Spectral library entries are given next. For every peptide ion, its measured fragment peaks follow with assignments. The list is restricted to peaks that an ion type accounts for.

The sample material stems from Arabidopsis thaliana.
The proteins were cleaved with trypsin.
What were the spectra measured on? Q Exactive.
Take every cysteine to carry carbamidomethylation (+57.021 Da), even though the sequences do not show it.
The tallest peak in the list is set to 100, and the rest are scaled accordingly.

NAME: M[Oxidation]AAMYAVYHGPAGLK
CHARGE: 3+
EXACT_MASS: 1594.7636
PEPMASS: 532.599
# Peak m/z	INTENSITY %	Annotation
340.198	42	y7++
366.151	28	int(AMY)
437.186	13	int(AAMY)
471.260	12	y9++
506.780	41	y10++
542.336	100	y6+
588.318	54	y11++
679.393	74	y7+
689.354	78	y13++
724.878	41	y14++
842.463	97	y8+
941.529	47	y9+
1012.561	50	y10+
1175.625	27	y11+
Probability correct: 98%